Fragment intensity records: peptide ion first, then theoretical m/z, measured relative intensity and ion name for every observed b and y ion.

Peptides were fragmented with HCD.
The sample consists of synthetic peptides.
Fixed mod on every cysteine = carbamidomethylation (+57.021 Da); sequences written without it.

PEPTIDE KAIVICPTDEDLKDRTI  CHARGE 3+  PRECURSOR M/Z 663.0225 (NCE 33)
1) 132.102 / 174 [y1]
2) 200.139 / 196 [b2]
3) 313.223 / 261 [b3]
4) 316.690 / 130 [y5(2+)]
5) 373.232 / 304 [y6(2+)]
6) 389.251 / 217 [y3]
7) 412.292 / 326 [b4]
8) 430.745 / 65 [y7(2+)]
9) 495.267 / 130 [y8(2+)]
10) 504.278 / 391 [y4]
11) 525.376 / 282 [b5]
12) 552.780 / 65 [y9(2+)]
13) 603.304 / 109 [y10(2+)]
14) 632.373 / 413 [y5]
15) 651.830 / 999 [y11(2+)]
16) 685.407 / 217 [b6]
17) 731.846 / 912 [y12(2+)]
18) 745.457 / 348 [y6]
19) 788.388 / 196 [y13(2+)]
20) 837.922 / 217 [y14(2+)]
21) 860.484 / 239 [y7]
22) 883.507 / 43 [b8]
23) 894.464 / 109 [y15(2+)]
24) 989.526 / 174 [y8]
25) 998.534 / 65 [b9]
26) 1104.553 / 239 [y9]
27) 1205.601 / 109 [y10]
28) 1302.654 / 500 [y11]
29) 1462.684 / 65 [y12]

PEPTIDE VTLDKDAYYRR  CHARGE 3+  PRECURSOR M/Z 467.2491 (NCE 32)
1) 175.119 / 160 [y1]
2) 201.123 / 130 [b2]
3) 364.696 / 410 [y5(2+)]
4) 422.209 / 80 [y6(2+)]
5) 486.257 / 649 [y7(2+)]
6) 494.283 / 20 [y3]
7) 535.264 / 80 [b9(2+)]
8) 543.770 / 709 [y8(2+)]
9) 600.312 / 869 [y9(2+)]
10) 650.836 / 999 [y10(2+)]
11) 657.347 / 20 [y4]
12) 728.384 / 90 [y5]
13) 843.411 / 20 [y6]
14) 1069.520 / 40 [b9]

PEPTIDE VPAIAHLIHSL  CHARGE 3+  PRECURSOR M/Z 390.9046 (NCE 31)
1) 110.071 / 999 [imm H]
2) 132.102 / 290 [y1]
3) 197.128 / 110 [b2]
4) 219.134 / 549 [y2]
5) 356.193 / 699 [y3]
6) 360.214 / 230 [y6(2+)]
7) 395.732 / 260 [y7(2+)]
8) 452.274 / 190 [y8(2+)]
9) 469.277 / 260 [y4]
10) 487.793 / 559 [y9(2+)]
11) 536.319 / 410 [y10(2+)]
12) 582.361 / 230 [y5]
13) 719.420 / 220 [y6]
14) 790.457 / 420 [y7]
15) 903.541 / 170 [y8]
16) 974.578 / 90 [y9]

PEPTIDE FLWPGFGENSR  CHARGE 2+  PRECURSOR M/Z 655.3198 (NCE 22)
1) 261.160 / 200 [b2]
2) 432.204 / 240 [y8(2+)]
3) 447.239 / 280 [b3]
4) 525.244 / 809 [y9(2+)]
5) 544.292 / 20 [b4]
6) 562.258 / 40 [y5]
7) 709.326 / 20 [y6]
8) 748.382 / 20 [b6]
9) 766.348 / 50 [y7]
10) 863.401 / 999 [y8]
11) 1049.480 / 90 [y9]

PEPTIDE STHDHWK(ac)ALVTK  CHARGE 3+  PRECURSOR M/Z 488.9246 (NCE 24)
1) 147.113 / 230 [y1]
2) 189.087 / 150 [b2]
3) 248.160 / 140 [y2]
4) 289.620 / 80 [b5(2+)]
5) 347.229 / 40 [y3]
6) 382.659 / 60 [b6(2+)]
7) 441.173 / 40 [b4]
8) 444.271 / 470 [y7(2+)]
9) 460.313 / 30 [y4]
10) 467.712 / 280 [b7(2+)]
11) 503.230 / 360 [b8(2+)]
12) 512.801 / 50 [y8(2+)]
13) 531.350 / 260 [y5]
14) 559.773 / 280 [b9(2+)]
15) 570.314 / 290 [y9(2+)]
16) 578.232 / 250 [b5]
17) 609.307 / 40 [b10(2+)]
18) 638.844 / 999 [y10(2+)]
19) 659.831 / 30 [b11(2+)]
20) 689.367 / 30 [y11(2+)]
21) 701.456 / 150 [y6]
22) 887.535 / 100 [y7]
23) 1005.454 / 40 [b8]
24) 1024.594 / 40 [y8]
25) 1118.538 / 50 [b9]

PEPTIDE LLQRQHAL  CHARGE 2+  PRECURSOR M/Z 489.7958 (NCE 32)
1) 132.102 / 220 [y1]
2) 203.139 / 220 [y2]
3) 227.175 / 140 [b2]
4) 340.198 / 50 [y3]
5) 376.712 / 190 [y6(2+)]
6) 388.730 / 999 [b6(2+)]
7) 424.248 / 310 [b7(2+)]
8) 433.254 / 350 [y7(2+)]
9) 511.335 / 140 [b4]
10) 624.358 / 170 [y5]
11) 639.394 / 380 [b5]
12) 752.416 / 649 [y6]
13) 776.453 / 340 [b6]
14) 865.500 / 220 [y7]

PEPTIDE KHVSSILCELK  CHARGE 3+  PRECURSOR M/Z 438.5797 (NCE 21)
1) 147.113 / 40 [y1]
2) 226.634 / 40 [b4(2+)]
3) 260.197 / 110 [y2]
4) 266.161 / 30 [b2]
5) 270.150 / 60 [b5(2+)]
6) 275.139 / 70 [y4(2+)]
7) 326.692 / 190 [b6(2+)]
8) 331.681 / 330 [y5(2+)]
9) 365.230 / 50 [b3]
10) 383.235 / 150 [b7(2+)]
11) 388.223 / 50 [y6(2+)]
12) 389.239 / 50 [y3]
13) 452.262 / 40 [b4]
14) 463.250 / 10 [b8(2+)]
15) 475.255 / 30 [y8(2+)]
16) 527.771 / 70 [b9(2+)]
17) 539.294 / 220 [b5]
18) 549.270 / 919 [y4]
19) 584.313 / 20 [b10(2+)]
20) 593.318 / 40 [y10(2+)]
21) 652.378 / 430 [b6]
22) 662.354 / 999 [y5]
23) 765.462 / 30 [b7]
24) 775.438 / 90 [y6]
25) 862.470 / 50 [y7]

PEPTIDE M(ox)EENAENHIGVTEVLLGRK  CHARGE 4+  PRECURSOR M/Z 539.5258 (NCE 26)
1) 147.113 / 105 [y1]
2) 237.163 / 158 [y4(2+)]
3) 277.085 / 263 [b2]
4) 293.705 / 315 [y5(2+)]
5) 343.240 / 210 [y6(2+)]
6) 360.235 / 736 [y3]
7) 406.128 / 210 [b3]
8) 441.270 / 105 [y12(3+)]
9) 458.285 / 105 [y8(2+)]
10) 473.319 / 999 [y4]
11) 479.284 / 263 [y13(3+)]
12) 486.180 / 210 [b8(2+)]
13) 522.298 / 105 [y14(3+)]
14) 536.330 / 736 [y10(2+)]
15) 542.722 / 105 [b9(2+)]
16) 545.977 / 315 [y15(3+)]
17) 583.992 / 631 [y16(3+)]
18) 586.404 / 789 [y5]
19) 591.208 / 158 [b5]
20) 592.872 / 263 [y11(2+)]
21) 620.767 / 105 [b11(2+)]
22) 627.006 / 736 [y17(3+)]
23) 661.401 / 53 [y12(2+)]
24) 670.020 / 315 [y18(3+)]
25) 671.291 / 158 [b12(2+)]
26) 685.472 / 158 [y6]
27) 718.423 / 105 [y13(2+)]
28) 735.812 / 631 [b13(2+)]
29) 785.346 / 315 [b14(2+)]
30) 818.462 / 105 [y15(2+)]

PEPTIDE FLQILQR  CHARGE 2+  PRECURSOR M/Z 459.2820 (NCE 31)
1) 175.119 / 150 [y1]
2) 261.160 / 150 [b2]
3) 303.178 / 120 [y2]
4) 389.218 / 80 [b3]
5) 416.262 / 290 [y3]
6) 529.346 / 480 [y4]
7) 657.404 / 999 [y5]
8) 770.488 / 130 [y6]

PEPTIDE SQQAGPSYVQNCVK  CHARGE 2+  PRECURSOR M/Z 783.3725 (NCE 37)
1) 147.113 / 100 [y1]
2) 216.098 / 999 [b2]
3) 246.181 / 80 [y2]
4) 344.156 / 490 [b3]
5) 406.212 / 200 [y3]
6) 415.194 / 120 [b4]
7) 472.215 / 30 [b5]
8) 520.255 / 460 [y4]
9) 547.769 / 50 [y9(2+)]
10) 576.279 / 30 [y10(2+)]
11) 648.313 / 470 [y5]
12) 656.300 / 20 [b7]
13) 747.382 / 420 [y6]
14) 910.445 / 240 [y7]
15) 997.477 / 170 [y8]
16) 1094.530 / 440 [y9]
17) 1151.551 / 549 [y10]
18) 1222.589 / 260 [y11]
19) 1350.647 / 10 [y12]

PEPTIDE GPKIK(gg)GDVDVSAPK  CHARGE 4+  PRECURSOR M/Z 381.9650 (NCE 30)
1) 147.113 / 150 [y1]
2) 155.081 / 80 [b2]
3) 201.621 / 40 [y4(2+)]
4) 244.166 / 999 [y2]
5) 251.155 / 10 [y5(2+)]
6) 270.820 / 10 [b7(3+)]
7) 283.176 / 70 [b3]
8) 315.203 / 180 [y3]
9) 319.703 / 30 [b5(2+)]
10) 396.261 / 120 [b4]
11) 402.235 / 619 [y4]
12) 405.727 / 120 [b7(2+)]
13) 455.261 / 40 [b8(2+)]
14) 501.303 / 100 [y5]
15) 512.775 / 110 [b9(2+)]
16) 616.330 / 40 [y6]
17) 638.398 / 80 [b5]
18) 695.420 / 20 [b6]
19) 810.447 / 60 [b7]
20) 909.515 / 20 [b8]
21) 1024.542 / 20 [b9]